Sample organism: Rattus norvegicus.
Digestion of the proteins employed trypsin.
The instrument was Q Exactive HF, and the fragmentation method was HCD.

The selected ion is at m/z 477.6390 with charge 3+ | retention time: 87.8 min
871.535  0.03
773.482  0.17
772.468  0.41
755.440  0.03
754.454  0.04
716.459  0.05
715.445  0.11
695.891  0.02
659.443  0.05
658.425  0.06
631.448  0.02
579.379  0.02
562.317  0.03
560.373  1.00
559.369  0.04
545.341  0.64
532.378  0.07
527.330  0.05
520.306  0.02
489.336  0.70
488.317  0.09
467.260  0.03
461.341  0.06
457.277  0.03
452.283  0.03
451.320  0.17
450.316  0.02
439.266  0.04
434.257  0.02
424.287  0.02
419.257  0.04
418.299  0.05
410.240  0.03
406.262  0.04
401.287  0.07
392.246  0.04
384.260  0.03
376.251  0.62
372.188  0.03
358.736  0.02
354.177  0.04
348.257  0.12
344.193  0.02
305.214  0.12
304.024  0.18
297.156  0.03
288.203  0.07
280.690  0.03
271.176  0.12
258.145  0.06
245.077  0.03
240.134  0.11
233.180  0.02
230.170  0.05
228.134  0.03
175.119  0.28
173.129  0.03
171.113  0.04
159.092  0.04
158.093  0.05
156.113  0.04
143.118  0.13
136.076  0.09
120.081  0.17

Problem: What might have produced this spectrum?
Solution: [+304.2071]-ALAVGGLGSIIR (prob. 99%)

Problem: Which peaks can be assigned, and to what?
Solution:
  143.12 int(AV-CO)
  158.09 y1-NH3
  171.11 int(AV)
  175.12 y1
  228.13 int(AVG)
  240.13 int(LGS-H2O)
  258.15 int(LGS)
  271.18 y2-NH3
  288.20 y2
  305.21 tag ion
  348.26 a1
  376.25 b1
  384.26 y3-NH3
  401.29 y3
  461.34 a2
  488.32 y4
  489.34 b2
  527.33 y5-H2O
  532.38 a3
  545.34 y5
  560.37 b3
  631.45 a4
  658.43 y6
  659.44 b4
  715.45 y7
  716.46 b5
  754.45 y8-H2O
  755.44 y8-NH3
  772.47 y8
  773.48 b6
  871.54 y9